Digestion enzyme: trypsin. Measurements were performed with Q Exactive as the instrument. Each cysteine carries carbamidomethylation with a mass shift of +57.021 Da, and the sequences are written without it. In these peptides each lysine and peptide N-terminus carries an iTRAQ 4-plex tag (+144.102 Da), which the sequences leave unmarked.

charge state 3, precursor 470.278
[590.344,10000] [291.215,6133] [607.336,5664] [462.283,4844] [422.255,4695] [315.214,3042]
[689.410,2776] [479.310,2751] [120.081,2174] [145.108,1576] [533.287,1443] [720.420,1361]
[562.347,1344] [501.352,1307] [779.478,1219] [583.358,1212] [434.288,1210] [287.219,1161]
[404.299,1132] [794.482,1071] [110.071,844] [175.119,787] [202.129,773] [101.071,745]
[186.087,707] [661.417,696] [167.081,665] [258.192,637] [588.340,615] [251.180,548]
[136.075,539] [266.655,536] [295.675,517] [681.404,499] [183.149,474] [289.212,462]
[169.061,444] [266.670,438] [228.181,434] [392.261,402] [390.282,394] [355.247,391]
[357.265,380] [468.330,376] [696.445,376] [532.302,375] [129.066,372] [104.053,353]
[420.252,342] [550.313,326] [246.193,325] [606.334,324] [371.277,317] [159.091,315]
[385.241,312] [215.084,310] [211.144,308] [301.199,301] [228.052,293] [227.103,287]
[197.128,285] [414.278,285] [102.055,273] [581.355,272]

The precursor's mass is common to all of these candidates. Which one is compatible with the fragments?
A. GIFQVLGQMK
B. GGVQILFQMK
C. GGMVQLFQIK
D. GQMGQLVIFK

A
The b and y ion matches total 10 for A, 5 for B, 3 for C and 2 for D.

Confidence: high, 99%
Matched peaks: 590.344 b4, 291.215 y1, 607.336 y4, 462.283 b3, 422.255 y2, 315.214 b2, 689.410 b5, 120.081 imm F, 145.108 intact tag, 533.287 y3-NH3, 720.420 y5, 562.347 a4, 434.288 a3, 287.219 a2, 202.129 b1, 101.071 imm Q, 186.087 int GQ, 661.417 a5, 532.302 y3-H2O, 104.053 imm M, 550.313 y3